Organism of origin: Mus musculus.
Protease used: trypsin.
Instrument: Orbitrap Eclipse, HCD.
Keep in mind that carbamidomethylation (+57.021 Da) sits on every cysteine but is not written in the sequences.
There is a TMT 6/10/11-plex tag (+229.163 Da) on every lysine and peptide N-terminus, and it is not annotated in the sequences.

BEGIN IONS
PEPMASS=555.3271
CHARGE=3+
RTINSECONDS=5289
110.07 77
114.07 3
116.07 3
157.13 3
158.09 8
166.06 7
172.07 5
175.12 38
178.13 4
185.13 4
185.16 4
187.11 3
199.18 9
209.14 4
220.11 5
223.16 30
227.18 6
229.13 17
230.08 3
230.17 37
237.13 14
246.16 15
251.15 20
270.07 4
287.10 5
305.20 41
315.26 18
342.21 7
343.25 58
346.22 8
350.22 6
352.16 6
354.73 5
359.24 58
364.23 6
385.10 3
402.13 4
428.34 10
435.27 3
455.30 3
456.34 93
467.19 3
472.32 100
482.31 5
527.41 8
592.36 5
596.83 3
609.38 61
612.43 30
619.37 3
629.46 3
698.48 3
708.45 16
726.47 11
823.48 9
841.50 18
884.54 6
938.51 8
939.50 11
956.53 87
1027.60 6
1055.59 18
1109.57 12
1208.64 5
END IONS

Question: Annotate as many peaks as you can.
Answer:
y1 +R: 175.12
y2 +A: 246.16
y3 +I: 359.24
y4 +I: 472.32
y5 +H: 609.38
y5²⁺: 305.20
y6 +V: 708.45
y6²⁺: 354.73
y7 +D: 823.48
y8 +D: 938.51
y10 +GN: 1109.57
y11 +V: 1208.64
b1 +L: 343.25
b2 +L: 456.34
b4 +VG: 612.43
b5 +N: 726.47
b6 +D: 841.50
b7 +D: 956.53
b8 +V: 1055.59
b9²⁺ +H: 596.83
y1-NH3: 158.09
y2-NH3: 229.13
y3-NH3: 342.21
y4-NH3: 455.30
y5-NH3: 592.36
b7-NH3: 939.50
a1: 315.26
a2: 428.34
a3: 527.41
a5: 698.48
a8: 1027.60
internal-IA-CO: 157.13
internal-GN: 172.07
internal-IA: 185.13
internal-II-CO: 199.18
internal-VH-CO: 209.14
internal-HI-CO: 223.16
internal-II: 227.18
internal-ND: 230.08
internal-VH: 237.13
internal-HI: 251.15
internal-GND: 287.10
internal-VHI: 350.22
internal-DVH: 352.16
internal-HII: 364.23
internal-GNDD: 402.13
internal-HIIA: 435.27
internal-DDVH: 467.19
imm H: 110.07
intact tag: 230.17

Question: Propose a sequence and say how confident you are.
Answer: LLVGNDDVHIIAR
Chance of being right: 0.99
Other possibilities: none found

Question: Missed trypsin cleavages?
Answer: Zero missed sites.

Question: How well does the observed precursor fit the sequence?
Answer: Calculation gives m/z 555.3279, hence an error of -1.5 ppm.

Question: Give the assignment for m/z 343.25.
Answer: Ion: b1. m/z: 343.25. Corresponds to the first residue (L), charge 1+.